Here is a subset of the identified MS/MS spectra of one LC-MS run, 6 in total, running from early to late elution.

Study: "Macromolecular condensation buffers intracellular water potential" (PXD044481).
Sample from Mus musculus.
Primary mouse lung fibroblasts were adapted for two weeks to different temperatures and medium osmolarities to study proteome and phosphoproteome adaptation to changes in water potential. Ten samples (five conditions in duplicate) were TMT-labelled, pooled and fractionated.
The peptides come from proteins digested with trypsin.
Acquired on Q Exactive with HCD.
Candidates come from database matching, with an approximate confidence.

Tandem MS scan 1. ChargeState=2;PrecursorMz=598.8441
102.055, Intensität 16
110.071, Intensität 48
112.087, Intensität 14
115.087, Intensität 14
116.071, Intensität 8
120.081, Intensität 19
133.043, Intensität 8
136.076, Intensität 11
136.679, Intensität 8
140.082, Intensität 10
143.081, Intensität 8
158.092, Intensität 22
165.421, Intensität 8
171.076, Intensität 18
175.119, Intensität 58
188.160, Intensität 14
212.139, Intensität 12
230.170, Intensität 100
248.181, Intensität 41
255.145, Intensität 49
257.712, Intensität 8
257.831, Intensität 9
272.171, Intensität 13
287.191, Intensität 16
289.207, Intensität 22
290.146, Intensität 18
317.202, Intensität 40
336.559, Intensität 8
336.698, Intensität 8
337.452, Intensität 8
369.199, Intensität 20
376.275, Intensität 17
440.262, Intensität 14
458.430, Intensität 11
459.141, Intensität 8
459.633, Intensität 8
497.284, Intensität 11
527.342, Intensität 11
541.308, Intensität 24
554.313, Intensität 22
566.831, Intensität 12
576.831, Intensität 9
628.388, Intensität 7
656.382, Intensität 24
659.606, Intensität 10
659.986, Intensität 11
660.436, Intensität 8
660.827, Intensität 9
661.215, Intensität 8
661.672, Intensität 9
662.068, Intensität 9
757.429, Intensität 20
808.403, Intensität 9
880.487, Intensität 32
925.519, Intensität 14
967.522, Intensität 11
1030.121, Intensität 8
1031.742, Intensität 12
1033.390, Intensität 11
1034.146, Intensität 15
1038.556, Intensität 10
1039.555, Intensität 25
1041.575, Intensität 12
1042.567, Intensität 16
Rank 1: [+229.1629]-SPLETPAPR, 99%
Mods: a TMT 6/10/11-plex tag on the N-terminus
Peaks accounted for:
| m/z | ion |
|---|---|
| 102.055 | immonium E |
| 112.087 | immonium R-NH3 |
| 158.092 | y1-NH3 |
| 175.119 | y1 |
| 230.170 | intact tag |
| 255.145 | y2-NH3 |
| 272.171 | y2 |
| 289.207 | a1 |
| 317.202 | b1 |
| 440.262 | y4 |
| 527.342 | b3 |
| 541.308 | y5 |
| 628.388 | a4 |
| 656.382 | b4 |
| 757.429 | b5 |
| 880.487 | y8 |
| 925.519 | b7 |

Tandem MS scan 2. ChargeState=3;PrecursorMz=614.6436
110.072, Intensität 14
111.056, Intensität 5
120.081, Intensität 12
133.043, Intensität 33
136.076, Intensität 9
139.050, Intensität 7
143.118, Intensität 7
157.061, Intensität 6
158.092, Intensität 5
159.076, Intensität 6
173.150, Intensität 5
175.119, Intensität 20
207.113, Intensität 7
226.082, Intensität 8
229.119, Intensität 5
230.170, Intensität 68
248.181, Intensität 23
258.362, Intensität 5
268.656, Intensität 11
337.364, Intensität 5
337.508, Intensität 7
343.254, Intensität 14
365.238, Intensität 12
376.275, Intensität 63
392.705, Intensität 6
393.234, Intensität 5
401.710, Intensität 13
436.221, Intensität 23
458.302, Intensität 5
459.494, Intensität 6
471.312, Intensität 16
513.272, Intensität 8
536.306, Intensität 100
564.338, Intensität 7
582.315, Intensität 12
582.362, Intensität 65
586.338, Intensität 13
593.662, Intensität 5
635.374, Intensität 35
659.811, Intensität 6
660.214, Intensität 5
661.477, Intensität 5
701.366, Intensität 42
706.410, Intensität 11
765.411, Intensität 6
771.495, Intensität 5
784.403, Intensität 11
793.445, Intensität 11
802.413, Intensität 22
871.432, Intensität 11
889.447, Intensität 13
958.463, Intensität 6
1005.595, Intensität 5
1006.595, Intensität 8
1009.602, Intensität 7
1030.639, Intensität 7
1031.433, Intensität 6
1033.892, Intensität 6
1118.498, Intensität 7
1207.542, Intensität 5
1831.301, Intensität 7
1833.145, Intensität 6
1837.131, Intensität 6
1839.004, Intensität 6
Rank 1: [+229.1629]-LQDDTSC[+57.0215]SAVC[+57.0215]K[+229.1629], 99%
Mods: a TMT 6/10/11-plex tag on the N-terminus, carbamidomethylation on C7, carbamidomethylation on C11 and a TMT 6/10/11-plex tag on K12; Protein match: Tetraspanin-31 (Tspan31, Q9CQ88)
Peaks accounted for:
| m/z | ion |
|---|---|
| 133.043 | immonium C(cam) |
| 159.076 | SA internal |
| 230.170 | intact tag |
| 268.656 | y2++ |
| 343.254 | b1 |
| 376.275 | y1 |
| 471.312 | b2 |
| 536.306 | y2 |
| 586.338 | b3 |
| 635.374 | y3 |
| 701.366 | b4 |
| 706.410 | y4 |
| 784.403 | b5-H2O |
| 793.445 | y5 |
| 802.413 | b5 |
| 871.432 | b6-H2O |
| 889.447 | b6 |
| 1118.498 | b8-H2O |
| 1207.542 | b9 |

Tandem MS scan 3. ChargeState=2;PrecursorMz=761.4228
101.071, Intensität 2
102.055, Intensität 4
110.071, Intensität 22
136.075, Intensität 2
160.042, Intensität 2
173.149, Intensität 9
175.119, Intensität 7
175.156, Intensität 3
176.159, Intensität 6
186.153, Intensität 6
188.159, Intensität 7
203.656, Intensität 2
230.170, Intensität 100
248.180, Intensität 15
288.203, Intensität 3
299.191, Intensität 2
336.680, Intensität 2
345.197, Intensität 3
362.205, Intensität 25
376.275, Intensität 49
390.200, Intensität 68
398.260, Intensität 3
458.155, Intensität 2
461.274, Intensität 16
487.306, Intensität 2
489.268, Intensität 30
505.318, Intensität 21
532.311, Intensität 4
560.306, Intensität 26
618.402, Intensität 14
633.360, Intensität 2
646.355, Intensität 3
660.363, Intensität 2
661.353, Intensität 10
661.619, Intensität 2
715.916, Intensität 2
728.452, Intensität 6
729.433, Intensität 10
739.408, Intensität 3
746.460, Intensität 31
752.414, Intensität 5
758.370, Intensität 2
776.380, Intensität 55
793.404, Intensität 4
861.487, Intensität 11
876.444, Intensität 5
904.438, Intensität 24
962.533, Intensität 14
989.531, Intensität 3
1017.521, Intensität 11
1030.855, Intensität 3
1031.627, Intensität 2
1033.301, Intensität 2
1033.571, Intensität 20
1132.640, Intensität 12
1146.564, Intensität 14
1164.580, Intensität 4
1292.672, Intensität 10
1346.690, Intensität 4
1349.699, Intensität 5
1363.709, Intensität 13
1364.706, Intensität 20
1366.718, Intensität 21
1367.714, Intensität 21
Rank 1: [+229.1629]-C[+57.0215]VATDQLEK[+229.1629], 99%
Mods: a TMT 6/10/11-plex tag on the N-terminus, carbamidomethylation on C1 and a TMT 6/10/11-plex tag on K9
Peaks accounted for:
| m/z | ion |
|---|---|
| 101.071 | immonium Q |
| 102.055 | immonium E |
| 230.170 | intact tag |
| 362.205 | a1 |
| 376.275 | y1 |
| 390.200 | b1 |
| 461.274 | a2 |
| 487.306 | y2-H2O |
| 489.268 | b2 |
| 505.318 | y2 |
| 532.311 | a3 |
| 560.306 | b3 |
| 618.402 | y3 |
| 633.360 | a4 |
| 661.353 | b4 |
| 728.452 | y4-H2O |
| 729.433 | y4-NH3 |
| 746.460 | y4 |
| 752.414 | precursor-H2O++ |
| 758.370 | b5-H2O |
| 776.380 | b5 |
| 861.487 | y5 |
| 876.444 | a6 |
| 904.438 | b6 |
| 962.533 | y6 |
| 989.531 | a7 |
| 1017.521 | b7 |
| 1033.571 | y7 |
| 1132.640 | y8 |
| 1146.564 | b8 |

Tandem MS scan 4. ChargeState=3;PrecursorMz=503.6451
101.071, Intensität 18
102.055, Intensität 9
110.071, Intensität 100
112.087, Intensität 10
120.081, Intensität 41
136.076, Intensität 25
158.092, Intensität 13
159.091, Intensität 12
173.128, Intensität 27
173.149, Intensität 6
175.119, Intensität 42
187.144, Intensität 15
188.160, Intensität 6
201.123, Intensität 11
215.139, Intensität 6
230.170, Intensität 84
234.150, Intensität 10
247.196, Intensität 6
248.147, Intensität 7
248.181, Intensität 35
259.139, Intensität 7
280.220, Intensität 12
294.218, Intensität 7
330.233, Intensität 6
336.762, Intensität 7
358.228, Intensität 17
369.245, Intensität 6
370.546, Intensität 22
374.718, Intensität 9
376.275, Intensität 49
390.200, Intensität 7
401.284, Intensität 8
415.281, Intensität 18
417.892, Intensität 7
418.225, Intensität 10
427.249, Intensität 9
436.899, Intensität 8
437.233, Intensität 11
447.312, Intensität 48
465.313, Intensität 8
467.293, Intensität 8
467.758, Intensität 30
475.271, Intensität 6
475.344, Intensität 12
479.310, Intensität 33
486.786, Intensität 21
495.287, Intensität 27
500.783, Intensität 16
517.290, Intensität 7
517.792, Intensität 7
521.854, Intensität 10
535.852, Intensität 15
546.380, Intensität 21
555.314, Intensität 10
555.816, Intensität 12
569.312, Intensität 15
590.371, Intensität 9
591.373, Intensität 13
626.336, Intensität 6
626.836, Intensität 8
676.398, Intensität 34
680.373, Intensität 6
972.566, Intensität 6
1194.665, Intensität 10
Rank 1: [+229.1629]-K[+229.1629]LEQLYTR, 99%
Mods: a TMT 6/10/11-plex tag on the N-terminus and a TMT 6/10/11-plex tag on K1
Peaks accounted for:
| m/z | ion |
|---|---|
| 101.071 | immonium Q |
| 102.055 | immonium E |
| 112.087 | immonium R-NH3 |
| 136.076 | immonium Y |
| 158.092 | y1-NH3 |
| 175.119 | y1 |
| 230.170 | intact tag |
| 259.139 | y2-NH3 |
| 294.218 | b1++ |
| 415.281 | b3++ |
| 479.310 | b4++ |
| 535.852 | b5++ |
| 680.373 | y5 |

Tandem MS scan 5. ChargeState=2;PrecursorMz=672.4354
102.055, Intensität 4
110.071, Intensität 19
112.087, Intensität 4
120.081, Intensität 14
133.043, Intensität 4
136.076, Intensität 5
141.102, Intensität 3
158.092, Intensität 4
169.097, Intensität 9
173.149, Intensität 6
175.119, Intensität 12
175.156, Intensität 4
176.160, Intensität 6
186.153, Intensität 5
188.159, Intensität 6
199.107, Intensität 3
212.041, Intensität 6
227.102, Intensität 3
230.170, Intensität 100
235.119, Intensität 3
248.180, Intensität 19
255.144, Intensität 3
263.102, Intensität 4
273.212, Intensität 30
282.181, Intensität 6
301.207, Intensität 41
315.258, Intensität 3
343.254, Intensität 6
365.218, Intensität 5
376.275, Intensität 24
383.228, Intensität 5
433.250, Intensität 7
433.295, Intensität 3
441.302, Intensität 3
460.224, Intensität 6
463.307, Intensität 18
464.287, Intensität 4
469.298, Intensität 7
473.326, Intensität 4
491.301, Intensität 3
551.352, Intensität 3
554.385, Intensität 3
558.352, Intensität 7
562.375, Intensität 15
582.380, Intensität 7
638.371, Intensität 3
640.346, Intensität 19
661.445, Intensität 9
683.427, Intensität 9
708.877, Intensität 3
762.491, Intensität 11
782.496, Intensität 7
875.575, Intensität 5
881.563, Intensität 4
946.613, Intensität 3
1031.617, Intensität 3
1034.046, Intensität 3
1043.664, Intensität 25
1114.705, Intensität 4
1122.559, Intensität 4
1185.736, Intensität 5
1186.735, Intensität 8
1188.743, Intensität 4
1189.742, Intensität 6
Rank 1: [+229.1629]-APALTVVSK[+229.1629], 99%
Mods: a TMT 6/10/11-plex tag on the N-terminus and a TMT 6/10/11-plex tag on K9; Protein match: Unconventional myosin-XIX (Myo19, Q5SV80)
Peaks accounted for:
| m/z | ion |
|---|---|
| 230.170 | intact tag |
| 273.212 | a1 |
| 282.181 | PAL internal |
| 301.207 | b1 |
| 376.275 | y1 |
| 383.228 | PALT internal |
| 441.302 | a3 |
| 463.307 | y2 |
| 469.298 | b3 |
| 554.385 | a4 |
| 562.375 | y3 |
| 582.380 | b4 |
| 661.445 | y4 |
| 683.427 | b5 |
| 762.491 | y5 |
| 782.496 | b6 |
| 875.575 | y6 |
| 881.563 | b7 |
| 946.613 | y7 |
| 1043.664 | y8 |

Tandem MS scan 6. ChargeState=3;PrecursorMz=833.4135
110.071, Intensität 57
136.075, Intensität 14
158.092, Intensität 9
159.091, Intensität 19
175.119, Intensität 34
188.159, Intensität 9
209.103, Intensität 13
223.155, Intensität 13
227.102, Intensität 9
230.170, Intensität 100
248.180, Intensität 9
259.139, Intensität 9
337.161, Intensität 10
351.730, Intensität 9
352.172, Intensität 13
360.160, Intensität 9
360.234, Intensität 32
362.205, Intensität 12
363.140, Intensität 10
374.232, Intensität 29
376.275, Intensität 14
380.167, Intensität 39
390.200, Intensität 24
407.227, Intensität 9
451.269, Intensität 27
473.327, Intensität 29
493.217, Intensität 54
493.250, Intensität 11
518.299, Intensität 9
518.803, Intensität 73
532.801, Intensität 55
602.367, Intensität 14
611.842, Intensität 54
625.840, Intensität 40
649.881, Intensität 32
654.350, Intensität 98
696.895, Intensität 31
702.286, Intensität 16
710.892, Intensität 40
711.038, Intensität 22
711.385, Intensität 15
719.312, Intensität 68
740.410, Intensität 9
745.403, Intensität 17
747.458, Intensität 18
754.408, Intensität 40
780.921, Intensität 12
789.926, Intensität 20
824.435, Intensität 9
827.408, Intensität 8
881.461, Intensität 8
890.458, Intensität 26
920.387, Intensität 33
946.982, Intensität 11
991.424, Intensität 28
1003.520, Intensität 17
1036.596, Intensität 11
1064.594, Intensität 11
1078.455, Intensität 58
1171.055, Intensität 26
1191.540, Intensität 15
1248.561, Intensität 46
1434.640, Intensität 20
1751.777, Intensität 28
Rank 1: [+229.1629]-C[+57.0215]K[+229.1629]PGYWGLSASNPEGC[+57.0215]TR, 99%
Mods: a TMT 6/10/11-plex tag on the N-terminus, carbamidomethylation on C1, a TMT 6/10/11-plex tag on K2 and carbamidomethylation on C16; Protein match: Laminin subunit alpha-5 (Lama5, Q61001)
Peaks accounted for:
| m/z | ion |
|---|---|
| 136.075 | immonium Y |
| 158.092 | y1-NH3 |
| 159.091 | immonium W |
| 175.119 | y1 |
| 227.102 | PE internal |
| 230.170 | intact tag |
| 259.139 | y2-NH3 |
| 360.160 | y6++ |
| 362.205 | a1 |
| 374.232 | b2++ |
| 390.200 | b1 |
| 451.269 | b4++ |
| 493.217 | y4 |
| 532.801 | b5++ |
| 625.840 | b6++ |
| 654.350 | b7++ |
| 702.286 | y6-NH3 |
| 710.892 | b8++ |
| 719.312 | y6 |
| 745.403 | b9-H2O++ |
| 747.458 | b2 |
| 754.408 | b9++ |
| 780.921 | b10-H2O++ |
| 789.926 | b10++ |
| 824.435 | b11-H2O++ |
| 827.408 | precursor-H2O+++ |
| 881.461 | b12-H2O++ |
| 890.458 | b12++ |
| 920.387 | y8 |
| 991.424 | y9 |
| 1003.520 | b14++ |
| 1036.596 | a5 |
| 1064.594 | b5 |
| 1078.455 | y10 |
| 1191.540 | y11 |
| 1248.561 | y12 |
| 1434.640 | y13 |
| 1751.777 | y16 |